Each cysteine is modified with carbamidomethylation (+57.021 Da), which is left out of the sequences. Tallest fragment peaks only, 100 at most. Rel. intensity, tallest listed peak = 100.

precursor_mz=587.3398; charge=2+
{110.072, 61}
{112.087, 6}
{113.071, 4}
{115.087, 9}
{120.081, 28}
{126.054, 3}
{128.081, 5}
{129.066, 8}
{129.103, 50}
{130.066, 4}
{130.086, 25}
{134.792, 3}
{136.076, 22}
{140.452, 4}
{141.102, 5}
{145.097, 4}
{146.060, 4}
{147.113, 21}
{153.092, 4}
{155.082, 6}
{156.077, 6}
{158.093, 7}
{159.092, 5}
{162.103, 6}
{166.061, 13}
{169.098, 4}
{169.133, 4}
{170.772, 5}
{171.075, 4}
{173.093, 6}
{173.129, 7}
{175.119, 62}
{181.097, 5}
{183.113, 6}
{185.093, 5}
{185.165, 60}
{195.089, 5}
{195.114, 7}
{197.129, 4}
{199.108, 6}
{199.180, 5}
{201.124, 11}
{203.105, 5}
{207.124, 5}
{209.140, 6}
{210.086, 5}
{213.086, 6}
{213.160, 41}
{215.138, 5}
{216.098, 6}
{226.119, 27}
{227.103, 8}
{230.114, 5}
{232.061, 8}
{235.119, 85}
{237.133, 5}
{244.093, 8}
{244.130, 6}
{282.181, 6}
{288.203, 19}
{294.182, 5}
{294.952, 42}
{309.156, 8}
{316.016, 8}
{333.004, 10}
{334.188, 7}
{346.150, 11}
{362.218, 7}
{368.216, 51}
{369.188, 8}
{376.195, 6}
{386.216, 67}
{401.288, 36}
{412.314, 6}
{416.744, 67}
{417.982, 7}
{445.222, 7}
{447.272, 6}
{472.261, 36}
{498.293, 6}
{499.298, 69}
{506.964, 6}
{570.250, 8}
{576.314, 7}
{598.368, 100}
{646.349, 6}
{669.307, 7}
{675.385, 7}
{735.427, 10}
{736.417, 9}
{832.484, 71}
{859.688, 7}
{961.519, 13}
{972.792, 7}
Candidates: {"IVEPHVIPNR": "very strong"}
Modifications: none; Monoisotopic mass: 1172.6666 Da; Precursor error: -1.3 ppm; Matched intensity: 58%; Backbone bonds with an ion: 7 of 9; Protein: RNA helicase aquarius (AQR, O60306); Protein positions: 778-787
Identified fragments:
| m/z | ion |
|---|---|
| 110.072 | Imm-H |
| 112.087 | Imm-R-NH3 |
| 158.093 | y1-NH3 |
| 175.119 | y1 |
| 185.165 | a2 |
| 199.108 | internal-EP-CO |
| 207.124 | internal-PH-CO |
| 209.140 | internal-HV-CO |
| 213.160 | b2 |
| 227.103 | internal-EP |
| 235.119 | internal-PH |
| 237.133 | internal-HV |
| 334.188 | internal-PHV |
| 368.216 | y6 2+ |
| 369.188 | y3-NH3 |
| 386.216 | y3 |
| 416.744 | y7 2+ |
| 447.272 | internal-PHVI |
| 472.261 | y8-H2O 2+ |
| 499.298 | y4 |
| 576.314 | b5 |
| 598.368 | y5 |
| 675.385 | b6 |
| 735.427 | y6 |
| 832.484 | y7 |
| 961.519 | y8 |

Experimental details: In terms of species, the sample is from Homo sapiens. Fragmented using HCD.